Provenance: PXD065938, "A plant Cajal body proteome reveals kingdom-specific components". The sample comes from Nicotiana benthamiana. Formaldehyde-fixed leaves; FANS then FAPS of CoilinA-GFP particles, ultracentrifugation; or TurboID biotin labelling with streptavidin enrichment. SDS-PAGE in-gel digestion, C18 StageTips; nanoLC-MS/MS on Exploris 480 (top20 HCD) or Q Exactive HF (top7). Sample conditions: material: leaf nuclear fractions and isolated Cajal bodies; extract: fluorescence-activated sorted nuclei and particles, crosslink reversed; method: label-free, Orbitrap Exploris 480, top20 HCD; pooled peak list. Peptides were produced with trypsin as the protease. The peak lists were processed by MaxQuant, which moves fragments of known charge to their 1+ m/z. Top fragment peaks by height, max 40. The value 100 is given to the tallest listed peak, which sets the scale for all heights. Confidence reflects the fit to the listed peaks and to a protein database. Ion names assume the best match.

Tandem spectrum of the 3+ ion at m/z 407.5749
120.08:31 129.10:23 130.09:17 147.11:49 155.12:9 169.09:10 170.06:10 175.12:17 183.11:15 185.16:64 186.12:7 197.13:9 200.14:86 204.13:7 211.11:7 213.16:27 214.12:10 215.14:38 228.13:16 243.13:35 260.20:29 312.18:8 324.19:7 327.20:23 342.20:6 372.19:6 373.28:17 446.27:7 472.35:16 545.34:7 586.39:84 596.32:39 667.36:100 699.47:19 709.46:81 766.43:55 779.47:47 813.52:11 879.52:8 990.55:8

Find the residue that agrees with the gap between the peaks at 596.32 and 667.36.
Taking the difference yields 71.04, in agreement with alanine (A), residue mass 71.04.

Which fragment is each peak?
175.12 y1; 185.16 a2; 213.16 b2; 228.13 int VAG; 312.18 y2; 324.19 b3-H2O; 342.20 b3; 596.32 y5; 667.36 y6; 766.43 y7; 879.52 y8; 990.55 y9-H2O

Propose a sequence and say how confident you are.
VLELVAGNIHR (99%)

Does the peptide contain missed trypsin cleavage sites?
Zero.

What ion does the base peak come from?
Peak m/z 667.36 -> y6: the last 6 residues (AGNIHR), charge 1+.

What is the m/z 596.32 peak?
At m/z 596.32 the ion is y5, which denotes the last 5 residues (GNIHR), charge 1+.

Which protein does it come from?
Nuclear pore complex protein Nup96 homolog isoform X1 (LOC104224181, A0A1U7WHF4, Nicotiana sylvestris), residues 638 to 648; it is shared, with other genes numbering 4.